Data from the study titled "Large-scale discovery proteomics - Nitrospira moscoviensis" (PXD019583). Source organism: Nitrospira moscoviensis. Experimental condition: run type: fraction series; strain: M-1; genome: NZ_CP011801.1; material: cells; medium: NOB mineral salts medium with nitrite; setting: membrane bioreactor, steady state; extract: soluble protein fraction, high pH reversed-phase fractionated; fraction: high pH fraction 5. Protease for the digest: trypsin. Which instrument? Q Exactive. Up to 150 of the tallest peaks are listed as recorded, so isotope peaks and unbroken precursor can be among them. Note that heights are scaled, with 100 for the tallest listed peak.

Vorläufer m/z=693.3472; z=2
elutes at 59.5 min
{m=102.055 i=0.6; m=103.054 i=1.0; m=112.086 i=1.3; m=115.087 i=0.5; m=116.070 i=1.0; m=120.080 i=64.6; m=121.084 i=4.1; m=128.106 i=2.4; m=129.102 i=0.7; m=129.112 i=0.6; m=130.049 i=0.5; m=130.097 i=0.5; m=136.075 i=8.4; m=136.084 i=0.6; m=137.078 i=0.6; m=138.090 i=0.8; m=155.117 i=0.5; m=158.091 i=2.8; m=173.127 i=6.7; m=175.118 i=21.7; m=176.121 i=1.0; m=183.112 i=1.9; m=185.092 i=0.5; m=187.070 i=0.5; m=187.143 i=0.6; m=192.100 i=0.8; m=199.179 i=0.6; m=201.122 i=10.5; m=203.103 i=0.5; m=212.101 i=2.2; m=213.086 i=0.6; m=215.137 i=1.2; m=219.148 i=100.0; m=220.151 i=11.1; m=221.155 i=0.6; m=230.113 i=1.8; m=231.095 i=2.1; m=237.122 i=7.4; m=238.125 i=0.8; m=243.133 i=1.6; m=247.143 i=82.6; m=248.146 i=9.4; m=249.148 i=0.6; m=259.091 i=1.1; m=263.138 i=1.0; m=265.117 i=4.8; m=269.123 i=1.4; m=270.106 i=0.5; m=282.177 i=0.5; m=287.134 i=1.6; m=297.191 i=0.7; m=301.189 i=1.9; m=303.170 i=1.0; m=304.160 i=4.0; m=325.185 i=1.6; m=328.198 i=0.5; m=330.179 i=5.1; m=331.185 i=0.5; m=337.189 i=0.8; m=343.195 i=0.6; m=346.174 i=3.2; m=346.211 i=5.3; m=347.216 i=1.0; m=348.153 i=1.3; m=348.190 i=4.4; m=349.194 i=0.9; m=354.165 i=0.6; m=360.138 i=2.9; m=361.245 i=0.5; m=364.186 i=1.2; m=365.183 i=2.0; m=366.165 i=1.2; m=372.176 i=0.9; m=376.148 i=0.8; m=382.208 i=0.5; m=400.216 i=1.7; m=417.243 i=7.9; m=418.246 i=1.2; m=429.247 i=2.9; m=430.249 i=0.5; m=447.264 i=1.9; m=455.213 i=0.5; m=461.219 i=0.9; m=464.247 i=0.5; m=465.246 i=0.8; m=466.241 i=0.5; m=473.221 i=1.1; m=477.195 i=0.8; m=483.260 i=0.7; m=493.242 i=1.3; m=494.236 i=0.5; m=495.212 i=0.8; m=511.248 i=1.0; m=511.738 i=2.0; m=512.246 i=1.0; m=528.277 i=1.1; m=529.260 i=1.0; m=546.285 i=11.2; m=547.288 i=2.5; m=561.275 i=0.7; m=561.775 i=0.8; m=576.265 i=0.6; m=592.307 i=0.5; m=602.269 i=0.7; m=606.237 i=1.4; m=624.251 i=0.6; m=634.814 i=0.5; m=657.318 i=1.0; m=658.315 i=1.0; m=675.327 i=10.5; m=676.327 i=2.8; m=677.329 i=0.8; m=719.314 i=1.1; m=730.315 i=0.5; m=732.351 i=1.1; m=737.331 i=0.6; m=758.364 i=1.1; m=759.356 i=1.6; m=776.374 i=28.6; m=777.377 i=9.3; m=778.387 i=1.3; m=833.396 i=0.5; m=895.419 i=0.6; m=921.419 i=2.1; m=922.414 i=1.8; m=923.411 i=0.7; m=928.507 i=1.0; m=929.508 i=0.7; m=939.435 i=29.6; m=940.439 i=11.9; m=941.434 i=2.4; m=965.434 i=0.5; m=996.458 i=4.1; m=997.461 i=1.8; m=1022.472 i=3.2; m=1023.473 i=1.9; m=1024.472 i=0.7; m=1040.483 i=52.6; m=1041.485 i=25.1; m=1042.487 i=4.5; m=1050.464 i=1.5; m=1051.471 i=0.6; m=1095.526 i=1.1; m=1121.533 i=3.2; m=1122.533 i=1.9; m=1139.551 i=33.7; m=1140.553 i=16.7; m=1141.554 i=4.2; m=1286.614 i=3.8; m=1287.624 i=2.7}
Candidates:
#1 VFVTYTEELER (99%)
PTMs: none; Chemical formula: C63H96N14O21; Calculated monoisotopic mass: 1384.6874 Da; Mass error: -5.5 ppm; Explained intensity: 92%; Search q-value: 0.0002; Source protein: Co-chaperonin GroES (groS, A0A0K2GAU8); Position in protein: 22-32; Observed mass: 1384.680 Da
Marked peaks:
immonium E 102.06
immonium R-NH3 112.09
immonium F 120.08
immonium F iso1 121.08
immonium R 129.11
immonium Y 136.08
immonium Y iso1 137.08
y1-NH3+ 158.09
internal VT-CO 173.13
y1+ 175.12
y1+ iso1 176.12
internal VT-H2O 183.11
internal VT 201.12
internal TE-CO 203.10
internal TE-H2O 213.09
internal EL-CO 215.14
a2+ 219.15
a2+ iso1 220.15
a2+ iso2 221.16
internal TE 231.10
internal TY-CO 237.12
internal TY-CO iso1 238.13
internal EL 243.13
b2+ 247.14
b2+ iso1 248.15
b2+ iso2 249.15
internal EE 259.09
internal TY 265.12
y2-NH3+ 287.13
y2+ 304.16
b3-H2O+ 328.20
internal FVT-H2O 330.18
internal FVT-H2O iso1 331.19
internal VTY-H2O 346.17
b3+ 346.21
b3+ iso1 347.22
internal TYT-H2O 348.15
internal FVT 348.19
internal FVT iso1 349.19
internal EEL-H2O 354.17
internal TEE 360.14
internal VTY 364.19
internal TYT 366.17
internal EEL 372.18
y3-NH3+ 400.22
y3+ 417.24
y3+ iso1 418.25
b4-H2O+ 429.25
b4-H2O+ iso1 430.25
y7-H2O++ 461.22
internal TEEL 473.22
internal FVTY 511.25
y8-H2O++ 511.74
y4-H2O+ 528.28
y4-NH3+ 529.26
y4+ 546.29
y4+ iso1 547.29
y9-H2O++ 561.28
y9-H2O++ iso1 561.78
b5-H2O+ 592.31
y10-H2O++ 634.81
y5-H2O+ 657.32
y5+ 675.33
y5+ iso1 676.33
y5+ iso2 677.33
y6-H2O+ 758.36
y6+ 776.37
y6+ iso1 777.38
y6+ iso2 778.39
y7-H2O+ 921.42
y7-H2O+ iso1 922.41
y7-H2O+ iso2 923.41
y7+ 939.44
y7+ iso1 940.44
y7+ iso2 941.43
y8-H2O+ 1022.47
y8-H2O+ iso1 1023.47
y8-H2O+ iso2 1024.47
y8+ 1040.48
y8+ iso1 1041.49
y8+ iso2 1042.49
y9-H2O+ 1121.53
y9-H2O+ iso1 1122.53
y9+ 1139.55
y9+ iso1 1140.55
y9+ iso2 1141.55
y10+ 1286.61
y10+ iso1 1287.62